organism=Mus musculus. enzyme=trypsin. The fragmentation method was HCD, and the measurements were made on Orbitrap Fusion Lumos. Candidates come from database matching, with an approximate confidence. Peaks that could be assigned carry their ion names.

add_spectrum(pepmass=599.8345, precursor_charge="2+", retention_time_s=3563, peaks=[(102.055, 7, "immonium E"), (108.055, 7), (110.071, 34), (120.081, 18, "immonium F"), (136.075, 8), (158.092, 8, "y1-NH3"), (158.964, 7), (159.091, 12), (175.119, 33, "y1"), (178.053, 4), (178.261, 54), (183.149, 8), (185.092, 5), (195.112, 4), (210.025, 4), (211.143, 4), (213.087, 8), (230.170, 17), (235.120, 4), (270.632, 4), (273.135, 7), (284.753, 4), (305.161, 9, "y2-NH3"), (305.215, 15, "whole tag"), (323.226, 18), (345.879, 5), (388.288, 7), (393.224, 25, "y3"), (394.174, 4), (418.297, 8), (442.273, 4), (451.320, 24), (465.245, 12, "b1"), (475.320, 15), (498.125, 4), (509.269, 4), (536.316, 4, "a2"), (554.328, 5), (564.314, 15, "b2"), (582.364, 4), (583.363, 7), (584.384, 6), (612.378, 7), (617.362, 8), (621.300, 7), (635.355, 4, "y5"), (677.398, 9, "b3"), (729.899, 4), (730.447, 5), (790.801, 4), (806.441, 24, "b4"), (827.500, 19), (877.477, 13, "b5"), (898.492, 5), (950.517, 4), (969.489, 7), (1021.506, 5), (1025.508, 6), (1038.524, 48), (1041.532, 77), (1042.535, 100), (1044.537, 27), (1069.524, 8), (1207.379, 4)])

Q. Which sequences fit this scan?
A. [TMTpro]-C[Carbamidomethyl]VLEAFR (98%)